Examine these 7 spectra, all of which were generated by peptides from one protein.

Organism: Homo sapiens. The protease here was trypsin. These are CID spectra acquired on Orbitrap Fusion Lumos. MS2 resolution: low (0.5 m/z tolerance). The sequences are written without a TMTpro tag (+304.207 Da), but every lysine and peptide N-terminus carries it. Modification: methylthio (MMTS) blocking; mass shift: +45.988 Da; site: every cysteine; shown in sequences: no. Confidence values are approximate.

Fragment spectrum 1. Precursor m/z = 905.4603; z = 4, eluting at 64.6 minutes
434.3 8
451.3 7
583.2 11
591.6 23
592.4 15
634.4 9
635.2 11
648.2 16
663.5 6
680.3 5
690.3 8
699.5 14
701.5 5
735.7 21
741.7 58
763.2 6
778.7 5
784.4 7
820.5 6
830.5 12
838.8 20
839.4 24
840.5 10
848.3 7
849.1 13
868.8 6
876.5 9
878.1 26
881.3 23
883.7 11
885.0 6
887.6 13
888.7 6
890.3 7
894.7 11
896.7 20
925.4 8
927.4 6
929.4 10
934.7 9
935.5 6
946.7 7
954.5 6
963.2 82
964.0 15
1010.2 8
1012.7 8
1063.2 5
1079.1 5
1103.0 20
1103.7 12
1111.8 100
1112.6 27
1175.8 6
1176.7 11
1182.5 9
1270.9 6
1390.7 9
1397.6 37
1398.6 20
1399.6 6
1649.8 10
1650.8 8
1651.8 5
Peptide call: EAGTDM[+15.9949]QESQPTVGLDDETPQLLGPTHK (very strong, 99%)
Fragment annotation:
451.3	y1
648.2	y9++
663.5	b4
699.5	b10++
741.7	y18+++
763.2	y11++
784.4	y19+++
820.5	y12++
876.5	b14++
878.1	y13++
925.4	b6
934.7	y14++
963.2	y15++
1012.7	y16++
1063.2	y17++
1103.7	b18-H2O++
1111.8	y18++
1175.8	y19++
1182.5	b8
1397.6	b10
1398.6	b10 isotope

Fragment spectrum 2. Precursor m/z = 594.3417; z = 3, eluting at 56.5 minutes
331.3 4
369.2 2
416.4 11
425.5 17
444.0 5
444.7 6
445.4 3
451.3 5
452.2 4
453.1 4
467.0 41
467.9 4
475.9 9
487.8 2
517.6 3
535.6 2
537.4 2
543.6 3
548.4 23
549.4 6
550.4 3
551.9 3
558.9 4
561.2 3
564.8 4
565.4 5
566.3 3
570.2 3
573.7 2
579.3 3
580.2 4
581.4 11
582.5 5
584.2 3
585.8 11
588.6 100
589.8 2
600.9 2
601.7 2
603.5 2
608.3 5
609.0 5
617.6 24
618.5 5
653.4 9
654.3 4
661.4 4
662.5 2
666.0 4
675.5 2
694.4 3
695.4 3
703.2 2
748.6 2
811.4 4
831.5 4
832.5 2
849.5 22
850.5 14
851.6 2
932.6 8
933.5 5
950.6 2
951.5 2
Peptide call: FEIHTPVSDK (very strong, 99%)
Fragment annotation:
416.4	b4++ or y5-H2O++
425.5	y5++
451.3	y1
467.0	b5++
475.9	y6++
548.4	y2-H2O
581.4	b2
582.5	b2 isotope
588.6	prec-H2O+++
608.3	b8++
653.4	y3
654.3	y3 isotope
694.4	b3
831.5	b4
849.5	y5
850.5	y5 isotope
932.6	b5

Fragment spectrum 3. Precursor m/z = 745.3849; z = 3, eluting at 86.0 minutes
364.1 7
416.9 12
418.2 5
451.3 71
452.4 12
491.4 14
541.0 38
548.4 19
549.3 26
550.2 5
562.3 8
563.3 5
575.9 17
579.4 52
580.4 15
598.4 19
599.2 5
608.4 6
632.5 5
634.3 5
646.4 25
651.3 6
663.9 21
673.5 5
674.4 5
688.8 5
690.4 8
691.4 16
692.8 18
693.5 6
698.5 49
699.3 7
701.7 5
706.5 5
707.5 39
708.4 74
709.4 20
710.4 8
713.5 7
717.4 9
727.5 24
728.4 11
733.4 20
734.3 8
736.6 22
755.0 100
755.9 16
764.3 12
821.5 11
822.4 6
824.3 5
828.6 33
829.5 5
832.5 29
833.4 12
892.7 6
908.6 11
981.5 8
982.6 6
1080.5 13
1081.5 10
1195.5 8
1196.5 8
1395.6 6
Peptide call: DVDVVCVDMSIEQK (very strong, 99%)
Fragment annotation:
416.9	b5++
451.3	y1
452.4	y1 isotope
491.4	a2 or b6++
541.0	b7++
562.3	y2-NH3
579.4	y2
580.4	y2 isotope
598.4	b8++
634.3	b3
663.9	b9++
690.4	y3-H2O
691.4	y3-NH3
698.5	b10-H2O++
707.5	b10++
708.4	y3
709.4	y3 isotope
733.4	b4
734.3	b4 isotope
755.0	b11-H2O++
764.3	b11++
821.5	y4
822.4	y4 isotope
828.6	b12++
832.5	b5
833.4	b5 isotope
892.7	b13++
908.6	y5
981.5	b6
982.6	b6 isotope
1080.5	b7
1081.5	b7 isotope
1195.5	b8
1395.6	b10-H2O

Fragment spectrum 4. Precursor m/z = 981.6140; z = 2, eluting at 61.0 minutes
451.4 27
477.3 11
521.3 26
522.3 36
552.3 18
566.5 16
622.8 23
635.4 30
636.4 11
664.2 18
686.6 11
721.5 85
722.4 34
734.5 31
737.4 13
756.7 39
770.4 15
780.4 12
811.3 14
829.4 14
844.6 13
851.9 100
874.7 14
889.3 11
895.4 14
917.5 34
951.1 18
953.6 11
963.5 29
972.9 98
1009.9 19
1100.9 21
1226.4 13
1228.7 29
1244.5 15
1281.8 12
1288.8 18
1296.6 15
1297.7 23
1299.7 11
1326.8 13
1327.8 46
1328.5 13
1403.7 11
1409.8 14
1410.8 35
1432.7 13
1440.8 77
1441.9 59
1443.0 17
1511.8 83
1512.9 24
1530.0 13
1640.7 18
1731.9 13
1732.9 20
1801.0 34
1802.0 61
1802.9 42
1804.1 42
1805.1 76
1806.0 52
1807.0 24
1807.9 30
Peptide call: TDKFQVLAK (very strong, 99%)
Fragment annotation:
451.4	y1
521.3	b2
522.3	y2
635.4	y3
636.4	y3 isotope
721.5	y7++
734.5	y4
756.7	b8++
953.6	b3
972.9	prec-H2O++
1228.7	b5
1327.8	b6
1440.8	b7
1441.9	y7
1443.0	y7 isotope
1511.8	b8
1512.9	b8 isotope

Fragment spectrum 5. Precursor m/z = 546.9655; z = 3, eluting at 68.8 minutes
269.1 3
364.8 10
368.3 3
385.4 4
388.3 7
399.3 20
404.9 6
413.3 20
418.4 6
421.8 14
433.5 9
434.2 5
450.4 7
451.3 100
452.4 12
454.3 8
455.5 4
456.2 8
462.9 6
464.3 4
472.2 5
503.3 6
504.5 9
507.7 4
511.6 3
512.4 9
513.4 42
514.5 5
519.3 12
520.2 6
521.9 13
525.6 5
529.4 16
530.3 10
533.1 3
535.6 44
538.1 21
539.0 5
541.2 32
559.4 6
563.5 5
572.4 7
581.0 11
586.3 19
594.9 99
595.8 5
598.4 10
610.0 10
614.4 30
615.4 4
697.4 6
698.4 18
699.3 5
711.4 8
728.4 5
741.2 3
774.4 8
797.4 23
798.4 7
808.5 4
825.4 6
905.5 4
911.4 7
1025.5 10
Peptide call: MFDVNNYK (very strong, 99%)
Fragment annotation:
364.8	y3++
399.3	b4++
421.8	y4++
434.2	y1-NH3
451.3	y1
452.4	y1 isotope
456.2	b5++
513.4	b6++
541.2	prec-H2O+++
594.9	b7++
614.4	y2
615.4	y2 isotope
698.4	b3
699.3	b3 isotope
711.4	y3-NH3
728.4	y3
797.4	b4
798.4	b4 isotope
911.4	b5
1025.5	b6

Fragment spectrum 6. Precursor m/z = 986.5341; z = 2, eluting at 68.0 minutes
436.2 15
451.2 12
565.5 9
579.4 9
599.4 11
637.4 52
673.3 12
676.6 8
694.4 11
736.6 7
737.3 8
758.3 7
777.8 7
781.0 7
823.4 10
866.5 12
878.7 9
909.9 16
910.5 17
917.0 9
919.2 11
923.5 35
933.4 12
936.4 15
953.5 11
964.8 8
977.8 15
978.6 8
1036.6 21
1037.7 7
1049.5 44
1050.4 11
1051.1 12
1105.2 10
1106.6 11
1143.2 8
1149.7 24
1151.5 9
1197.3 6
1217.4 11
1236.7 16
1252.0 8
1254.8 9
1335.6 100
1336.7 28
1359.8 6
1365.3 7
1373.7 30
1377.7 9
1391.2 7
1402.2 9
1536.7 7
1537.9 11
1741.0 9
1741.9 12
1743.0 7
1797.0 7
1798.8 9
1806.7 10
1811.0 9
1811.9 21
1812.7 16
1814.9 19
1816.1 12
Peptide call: MYHSLLGNDWK (very strong, 99%)
Fragment annotation:
436.2	b1
451.2	y1
599.4	b2
637.4	y2
823.4	b4
866.5	y4
923.5	y5
936.4	b5
977.8	prec-H2O++
1036.6	y6
1037.7	y6 isotope
1049.5	b6
1050.4	b6 isotope
1106.6	b7
1149.7	y7
1236.7	y8
1335.6	b9
1336.7	b9 isotope
1373.7	y9
1536.7	y10

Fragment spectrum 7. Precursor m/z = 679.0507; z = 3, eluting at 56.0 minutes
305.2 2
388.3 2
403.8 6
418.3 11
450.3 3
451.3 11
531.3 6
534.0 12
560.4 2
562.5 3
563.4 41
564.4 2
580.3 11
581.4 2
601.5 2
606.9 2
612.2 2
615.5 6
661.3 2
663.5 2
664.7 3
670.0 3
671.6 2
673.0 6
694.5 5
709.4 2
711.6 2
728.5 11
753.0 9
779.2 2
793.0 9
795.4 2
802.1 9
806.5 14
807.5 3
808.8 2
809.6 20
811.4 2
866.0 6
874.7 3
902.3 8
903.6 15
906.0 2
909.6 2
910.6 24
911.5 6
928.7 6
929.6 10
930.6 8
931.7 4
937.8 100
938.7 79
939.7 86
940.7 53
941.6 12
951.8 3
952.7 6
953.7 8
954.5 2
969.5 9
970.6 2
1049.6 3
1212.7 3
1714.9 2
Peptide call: LLYTDRYPEEK (very strong, 99%)
Fragment annotation:
403.8	y4++
418.3	b1
451.3	y1
531.3	b2
534.0	b6++
562.5	y2-H2O
563.4	y6++
580.3	y2
581.4	y2 isotope
615.5	b7++
673.0	prec-H2O+++
694.5	b3
709.4	y3
728.5	b9++
753.0	y9++
793.0	b10++
795.4	b4
806.5	y4
807.5	y4 isotope
809.6	y10++
910.6	b5
911.5	b5 isotope
969.5	y5
970.6	y5 isotope
1049.6	b6-NH3
1212.7	b7-NH3

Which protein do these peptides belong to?
Transcription termination factor 1 (TTF1, Q15361).

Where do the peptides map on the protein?
FEIHTPVSDK (8-17), DVDVVCVDMSIEQK (122-135), TDKFQVLAK (142-150), EAGTDMQESQPTVGLDDETPQLLGPTHK (245-272), LLYTDRYPEEK (566-576), MFDVNNYK (610-617), MYHSLLGNDWK (630-640).

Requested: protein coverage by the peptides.
91 of 905 residues; coverage 10%.